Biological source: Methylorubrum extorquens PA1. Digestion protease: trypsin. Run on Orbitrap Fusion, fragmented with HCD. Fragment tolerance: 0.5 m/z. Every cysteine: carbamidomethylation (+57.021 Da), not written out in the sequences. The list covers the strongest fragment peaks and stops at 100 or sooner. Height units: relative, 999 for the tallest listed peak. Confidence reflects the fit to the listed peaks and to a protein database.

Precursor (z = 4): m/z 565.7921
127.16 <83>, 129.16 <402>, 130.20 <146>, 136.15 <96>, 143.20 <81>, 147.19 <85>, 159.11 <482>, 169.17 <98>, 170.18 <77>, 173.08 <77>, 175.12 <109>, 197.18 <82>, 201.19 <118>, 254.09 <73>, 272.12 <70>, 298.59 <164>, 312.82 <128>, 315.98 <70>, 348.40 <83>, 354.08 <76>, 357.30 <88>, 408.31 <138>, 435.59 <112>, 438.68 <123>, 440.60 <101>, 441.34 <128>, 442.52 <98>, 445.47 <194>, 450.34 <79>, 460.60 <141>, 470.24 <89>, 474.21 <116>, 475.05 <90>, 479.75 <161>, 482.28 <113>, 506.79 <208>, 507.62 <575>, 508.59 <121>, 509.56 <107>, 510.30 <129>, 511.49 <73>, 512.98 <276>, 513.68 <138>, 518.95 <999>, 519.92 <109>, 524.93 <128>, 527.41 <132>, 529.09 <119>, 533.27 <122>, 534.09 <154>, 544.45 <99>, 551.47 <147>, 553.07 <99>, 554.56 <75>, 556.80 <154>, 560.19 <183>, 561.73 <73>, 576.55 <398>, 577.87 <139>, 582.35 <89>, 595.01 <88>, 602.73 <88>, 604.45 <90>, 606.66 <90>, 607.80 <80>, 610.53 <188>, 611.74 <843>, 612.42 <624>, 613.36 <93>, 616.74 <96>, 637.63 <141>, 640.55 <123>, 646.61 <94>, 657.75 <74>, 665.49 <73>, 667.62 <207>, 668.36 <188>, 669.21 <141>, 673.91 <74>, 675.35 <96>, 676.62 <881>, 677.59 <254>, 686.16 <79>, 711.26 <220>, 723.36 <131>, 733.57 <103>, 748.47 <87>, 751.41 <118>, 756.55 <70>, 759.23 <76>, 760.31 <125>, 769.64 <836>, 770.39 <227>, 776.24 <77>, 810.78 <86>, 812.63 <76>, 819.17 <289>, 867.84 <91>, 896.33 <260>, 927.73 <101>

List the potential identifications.
1) LKDLGPVWEADGRPDHEAVR, very strong

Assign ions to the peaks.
{"W immonium": 159.11, "y(3) 2+": 173.08, "y(1)": 175.12, "b(6) 2+": 312.82, "b(3)": 357.30, "b(4)": 470.24, "y(4)": 474.21, "y(9) 2+": 518.95, "b(5)": 527.41, "y(10) 2+": 576.55, "y(11) 2+": 611.74, "y(18) 3+": 673.91, "y(12) 2+": 676.62, "b(7)": 723.36, "y(13) 2+": 769.64, "y(14) 2+": 819.17}

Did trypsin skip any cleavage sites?
1 altogether: after K2.

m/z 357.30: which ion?
For m/z 357.30, the assignment is b(3): the first 3 residues (LKD), charge 1+.

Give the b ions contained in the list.
b3, b4, b5, b6 and b7.